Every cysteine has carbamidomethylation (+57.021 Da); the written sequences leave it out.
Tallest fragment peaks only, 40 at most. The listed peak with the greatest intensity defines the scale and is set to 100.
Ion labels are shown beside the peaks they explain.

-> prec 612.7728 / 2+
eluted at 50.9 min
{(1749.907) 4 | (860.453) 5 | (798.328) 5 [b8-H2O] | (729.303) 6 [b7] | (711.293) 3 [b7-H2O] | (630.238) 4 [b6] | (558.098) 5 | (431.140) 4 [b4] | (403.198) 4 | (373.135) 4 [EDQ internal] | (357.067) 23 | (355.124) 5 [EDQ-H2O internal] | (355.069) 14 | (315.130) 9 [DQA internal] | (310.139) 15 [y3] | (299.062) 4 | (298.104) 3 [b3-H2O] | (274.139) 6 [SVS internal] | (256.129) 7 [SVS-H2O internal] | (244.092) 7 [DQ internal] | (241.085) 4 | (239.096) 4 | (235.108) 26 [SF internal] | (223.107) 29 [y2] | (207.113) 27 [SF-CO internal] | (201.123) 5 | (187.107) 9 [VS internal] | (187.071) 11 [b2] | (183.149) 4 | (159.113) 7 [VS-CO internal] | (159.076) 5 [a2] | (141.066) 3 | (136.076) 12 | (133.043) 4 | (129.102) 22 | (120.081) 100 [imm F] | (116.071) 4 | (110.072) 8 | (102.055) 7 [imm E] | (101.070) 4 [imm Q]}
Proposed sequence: GEEDQAVSVSFG (prob. 0.99)
Formula: C51H77N13O22; Monoisotopic mass: 1223.5306 Da; Explained intensity: 70%; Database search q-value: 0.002; Order taken from the database: G1-E2, E3-D4, Q5-A6, S8-V9, F11-G12

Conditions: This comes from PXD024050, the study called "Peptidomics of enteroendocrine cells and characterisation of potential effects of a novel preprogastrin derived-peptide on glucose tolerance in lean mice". Organism: Mus musculus. The peptides were analyzed without enzymatic digestion. Acquisition was done on Q Exactive.